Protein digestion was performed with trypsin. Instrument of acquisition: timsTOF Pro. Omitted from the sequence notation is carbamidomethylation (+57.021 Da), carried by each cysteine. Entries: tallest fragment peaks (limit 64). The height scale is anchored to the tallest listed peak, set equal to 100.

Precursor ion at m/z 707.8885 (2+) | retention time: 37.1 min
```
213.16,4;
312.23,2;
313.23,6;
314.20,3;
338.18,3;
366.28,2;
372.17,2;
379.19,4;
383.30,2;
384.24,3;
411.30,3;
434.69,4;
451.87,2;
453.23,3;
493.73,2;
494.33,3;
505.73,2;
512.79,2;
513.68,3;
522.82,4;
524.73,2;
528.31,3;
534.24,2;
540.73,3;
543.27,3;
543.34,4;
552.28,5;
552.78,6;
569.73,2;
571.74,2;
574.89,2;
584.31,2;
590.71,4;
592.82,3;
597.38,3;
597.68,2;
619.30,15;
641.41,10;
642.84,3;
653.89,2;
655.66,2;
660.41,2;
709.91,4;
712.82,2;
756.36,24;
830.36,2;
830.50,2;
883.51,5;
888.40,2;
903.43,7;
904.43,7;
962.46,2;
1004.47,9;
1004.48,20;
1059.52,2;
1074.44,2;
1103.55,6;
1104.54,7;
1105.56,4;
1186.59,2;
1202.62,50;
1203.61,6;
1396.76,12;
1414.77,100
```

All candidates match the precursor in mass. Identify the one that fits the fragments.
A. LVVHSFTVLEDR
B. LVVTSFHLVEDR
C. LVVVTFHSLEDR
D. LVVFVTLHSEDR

The answer is C, LVVVTFHSLEDR. How many b and y ions match? 6 for A, 5 for B, 11 for C and 6 for D.

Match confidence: confident
Annotated peaks: y5 619.30, y6 756.36, y7 903.43, y8 1004.48, y9 1103.55, y9²⁺ 552.28, y10 1202.62, b2 213.16, b3 312.23, b4 411.30, b8 883.51, y8-H2O²⁺ 493.73, y9-H2O²⁺ 543.27, y11-NH3²⁺ 642.84, b5-H2O 494.33, b6-H2O 641.41, a4 383.30, prec 1414.77, HSL internal 338.18, FHS internal 372.17, y7+i 904.43, y9+i 1104.54